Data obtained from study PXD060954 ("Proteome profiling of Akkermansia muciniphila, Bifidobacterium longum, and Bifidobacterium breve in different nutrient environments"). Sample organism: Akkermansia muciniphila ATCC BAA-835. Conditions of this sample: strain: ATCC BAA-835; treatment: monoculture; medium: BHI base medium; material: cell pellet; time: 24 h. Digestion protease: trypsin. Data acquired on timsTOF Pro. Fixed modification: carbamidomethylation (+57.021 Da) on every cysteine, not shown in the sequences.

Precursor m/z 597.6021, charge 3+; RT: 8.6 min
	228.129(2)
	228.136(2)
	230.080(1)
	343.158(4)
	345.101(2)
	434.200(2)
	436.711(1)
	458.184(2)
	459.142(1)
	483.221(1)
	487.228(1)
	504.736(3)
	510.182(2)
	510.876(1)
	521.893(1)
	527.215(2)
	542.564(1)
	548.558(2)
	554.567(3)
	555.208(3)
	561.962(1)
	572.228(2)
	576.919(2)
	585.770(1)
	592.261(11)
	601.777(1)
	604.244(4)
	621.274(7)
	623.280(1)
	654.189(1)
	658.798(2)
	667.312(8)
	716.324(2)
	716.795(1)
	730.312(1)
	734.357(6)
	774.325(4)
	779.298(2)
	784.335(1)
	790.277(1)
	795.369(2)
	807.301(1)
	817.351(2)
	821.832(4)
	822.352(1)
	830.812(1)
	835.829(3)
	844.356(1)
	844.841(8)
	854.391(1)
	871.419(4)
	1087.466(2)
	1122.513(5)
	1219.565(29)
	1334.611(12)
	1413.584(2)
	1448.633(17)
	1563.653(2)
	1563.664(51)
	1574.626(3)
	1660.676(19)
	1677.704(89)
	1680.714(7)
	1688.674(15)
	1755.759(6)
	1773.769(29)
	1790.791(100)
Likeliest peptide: INDDNPNHHLW[+31.9898]NNR
Match confidence: high, 85%
Competing matches: none close
Mods: dioxidation on W11; Chemical formula: C74H107N27O26; Mass error: -2.0 ppm; Intensity explained: 71%; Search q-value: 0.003; Observed mass: 1789.784 Da; Residues whose order the peaks leave open: W11-R14
Fragment matches:
| m/z | ion |
|---|---|
| 228.136 | b2 |
| 343.158 | b3 |
| 345.101 | int(NDD) |
| 458.184 | b4 |
| 459.142 | int(NDDN) |
| 504.736 | y7^2 |
| 521.893 | y12^3 |
| 555.208 | b5-17 |
| 572.228 | b5 |
| 585.770 | b10^2 |
| 601.777 | y9-17^2 |
| 604.244 | y4-17 |
| 621.274 | y4 |
| 658.798 | y10-17^2 |
| 667.312 | y10^2 |
| 716.324 | y11-17^2 |
| 734.357 | y5 |
| 854.391 | y6-17 |
| 871.419 | y6 |
| 1122.513 | y8 |
| 1219.565 | y9 |
| 1448.633 | y11 |
| 1563.664 | y12 |
| 1660.676 | y13-17 |
| 1677.704 | y13 |
| 1790.791 | prec |